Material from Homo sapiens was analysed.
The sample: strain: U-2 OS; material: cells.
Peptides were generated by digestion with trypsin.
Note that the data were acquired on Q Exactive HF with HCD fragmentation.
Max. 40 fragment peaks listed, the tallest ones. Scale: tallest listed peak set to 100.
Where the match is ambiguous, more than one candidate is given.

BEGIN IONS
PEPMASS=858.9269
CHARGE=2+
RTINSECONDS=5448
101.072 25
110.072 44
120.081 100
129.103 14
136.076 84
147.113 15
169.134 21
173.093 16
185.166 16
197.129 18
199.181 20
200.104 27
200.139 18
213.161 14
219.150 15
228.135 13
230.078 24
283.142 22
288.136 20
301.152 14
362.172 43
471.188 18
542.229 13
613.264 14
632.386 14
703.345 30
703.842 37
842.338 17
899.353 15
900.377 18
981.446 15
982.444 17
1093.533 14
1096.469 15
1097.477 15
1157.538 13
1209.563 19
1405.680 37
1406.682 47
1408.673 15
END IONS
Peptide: VFDVVNFDM[+15.9949]INM[+15.9949]LK
Match confidence: uncertain
What each peak is: 120.081 [imm F], 362.172 [b3], 219.150 [a2], 147.113 [y1], 1093.533 [y9-CH4SO], 129.103 [y1-H2O], 1157.538 [y9]